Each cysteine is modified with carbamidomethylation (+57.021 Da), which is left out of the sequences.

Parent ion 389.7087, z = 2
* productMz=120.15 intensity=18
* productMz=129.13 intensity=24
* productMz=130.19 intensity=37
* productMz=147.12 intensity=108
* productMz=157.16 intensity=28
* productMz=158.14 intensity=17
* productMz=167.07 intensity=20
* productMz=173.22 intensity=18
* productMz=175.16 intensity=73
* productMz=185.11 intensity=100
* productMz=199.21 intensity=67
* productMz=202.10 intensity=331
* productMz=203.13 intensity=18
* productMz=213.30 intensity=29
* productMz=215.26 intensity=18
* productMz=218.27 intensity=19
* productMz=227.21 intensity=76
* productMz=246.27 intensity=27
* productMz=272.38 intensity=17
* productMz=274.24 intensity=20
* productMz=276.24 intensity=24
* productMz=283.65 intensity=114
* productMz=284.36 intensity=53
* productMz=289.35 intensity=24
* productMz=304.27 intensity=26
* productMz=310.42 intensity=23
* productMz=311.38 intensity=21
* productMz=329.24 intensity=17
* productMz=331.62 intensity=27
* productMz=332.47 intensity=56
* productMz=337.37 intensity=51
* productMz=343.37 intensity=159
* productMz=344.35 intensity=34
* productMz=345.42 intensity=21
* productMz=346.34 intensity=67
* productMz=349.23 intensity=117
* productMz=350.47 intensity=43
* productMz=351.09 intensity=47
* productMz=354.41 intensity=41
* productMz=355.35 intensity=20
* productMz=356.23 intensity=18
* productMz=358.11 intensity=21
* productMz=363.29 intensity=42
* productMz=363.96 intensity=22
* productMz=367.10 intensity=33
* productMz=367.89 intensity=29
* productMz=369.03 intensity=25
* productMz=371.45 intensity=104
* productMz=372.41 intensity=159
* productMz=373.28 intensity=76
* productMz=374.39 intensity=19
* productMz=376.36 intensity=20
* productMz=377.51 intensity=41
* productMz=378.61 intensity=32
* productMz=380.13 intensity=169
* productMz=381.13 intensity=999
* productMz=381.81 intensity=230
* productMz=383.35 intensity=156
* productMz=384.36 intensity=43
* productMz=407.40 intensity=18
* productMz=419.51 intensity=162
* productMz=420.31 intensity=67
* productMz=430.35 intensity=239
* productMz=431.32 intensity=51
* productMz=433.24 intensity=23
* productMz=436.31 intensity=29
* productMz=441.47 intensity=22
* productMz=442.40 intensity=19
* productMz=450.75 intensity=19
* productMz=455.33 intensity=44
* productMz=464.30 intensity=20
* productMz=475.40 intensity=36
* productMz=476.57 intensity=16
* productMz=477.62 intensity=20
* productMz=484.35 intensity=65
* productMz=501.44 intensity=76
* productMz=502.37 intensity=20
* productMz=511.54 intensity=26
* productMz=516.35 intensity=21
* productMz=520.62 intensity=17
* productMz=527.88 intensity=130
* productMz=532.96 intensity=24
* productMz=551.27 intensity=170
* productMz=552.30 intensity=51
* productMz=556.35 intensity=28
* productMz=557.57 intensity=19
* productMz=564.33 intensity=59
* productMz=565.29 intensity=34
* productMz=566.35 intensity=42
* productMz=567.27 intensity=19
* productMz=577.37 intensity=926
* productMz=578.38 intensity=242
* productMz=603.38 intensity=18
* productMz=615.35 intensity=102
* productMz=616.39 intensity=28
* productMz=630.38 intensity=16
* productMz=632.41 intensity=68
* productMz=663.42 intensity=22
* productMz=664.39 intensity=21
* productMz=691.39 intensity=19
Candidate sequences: {"SNFSPVK": "99%"}
Theoretical neutral mass: 777.4021 Da
Explained intensity: 49%
Bonds covered: 5 of 6
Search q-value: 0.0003
From protein: Uncharacterized protein (CGI_10013590, K1QIL9)
Neutral mass: 777.403 Da
Order not shown by the fragments: S1-N2
Ions assigned:
ion	m/z
y1	147.12
y2	246.27
y3	343.37
y4	430.35
y5	577.37
b2	202.10
b3	349.23
b4	436.31
b6	632.41
y1-H2O	129.13
y1-NH3	130.19
b2-NH3	185.11
b6-NH3	615.35
prec-H2O²⁺	381.13
y4 iso1	431.32
y5 iso1	578.38
b6-NH3 iso1	616.39

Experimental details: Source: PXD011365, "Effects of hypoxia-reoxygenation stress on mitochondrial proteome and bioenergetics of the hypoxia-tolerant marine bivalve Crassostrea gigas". Sample species: Magallana gigas. Sample details: material: gill mitochondria; extract: phosphoprotein-enriched mitochondrial proteins. Peptides were generated by digestion with trypsin. Fragment tolerance: 0.5 m/z.